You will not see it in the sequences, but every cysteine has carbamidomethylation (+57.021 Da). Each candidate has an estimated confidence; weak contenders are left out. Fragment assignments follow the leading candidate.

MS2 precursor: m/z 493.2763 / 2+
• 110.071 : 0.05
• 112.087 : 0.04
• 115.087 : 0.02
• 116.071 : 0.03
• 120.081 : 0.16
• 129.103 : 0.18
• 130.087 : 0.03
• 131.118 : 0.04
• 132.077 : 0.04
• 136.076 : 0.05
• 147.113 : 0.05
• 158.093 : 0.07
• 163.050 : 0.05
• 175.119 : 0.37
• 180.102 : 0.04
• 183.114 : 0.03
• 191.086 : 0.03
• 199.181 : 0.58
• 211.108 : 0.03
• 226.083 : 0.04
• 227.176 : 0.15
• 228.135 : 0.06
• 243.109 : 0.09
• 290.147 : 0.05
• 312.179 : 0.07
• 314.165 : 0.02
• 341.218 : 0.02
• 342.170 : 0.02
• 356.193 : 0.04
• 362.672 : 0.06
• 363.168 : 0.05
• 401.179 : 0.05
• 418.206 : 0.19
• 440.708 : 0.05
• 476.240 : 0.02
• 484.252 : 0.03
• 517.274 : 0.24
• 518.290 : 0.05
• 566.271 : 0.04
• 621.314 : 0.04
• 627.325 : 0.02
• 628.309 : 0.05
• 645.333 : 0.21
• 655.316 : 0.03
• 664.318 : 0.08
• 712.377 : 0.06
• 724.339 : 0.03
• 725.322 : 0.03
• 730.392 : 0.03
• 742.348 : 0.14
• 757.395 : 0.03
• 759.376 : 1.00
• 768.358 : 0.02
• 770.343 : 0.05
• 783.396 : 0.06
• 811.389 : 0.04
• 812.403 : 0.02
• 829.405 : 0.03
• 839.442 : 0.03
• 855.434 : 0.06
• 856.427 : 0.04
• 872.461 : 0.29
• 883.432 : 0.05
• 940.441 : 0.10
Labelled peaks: y1 175.119, y2 290.147, y3 418.206, y4 517.274, y5 645.333, y6 759.376, y7 872.461, b2 227.176, b3 341.218, y1-NH3 158.093, y3-NH3 401.179, y5-H2O 627.325, y5-NH3 628.309, y5-H2O 2+ 314.165, y6-NH3 742.348, y7-NH3 855.434, a2 199.181, internal LN 228.135, internal NQ 243.109, internal LNQ 356.193, imm R-NH3 112.087
Assignment: ILNQVQDR (confident)
Mods: none | Chemical formula: C41H72N14O14 | Calculated monoisotopic mass: 984.5352 Da | Precursor error: +2.8 ppm | Taxon: Bombyx mori | Residues whose order the peaks leave open: none

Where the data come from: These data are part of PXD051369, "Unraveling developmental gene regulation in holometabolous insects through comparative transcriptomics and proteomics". Organism(s): Bombyx mori. Experimental condition: material: whole animal; time: pupa, day 3 post-pupation; stage: pupa. Protein cleavage by trypsin. MS2 spectra: HCD, acquired on Orbitrap Exploris 480.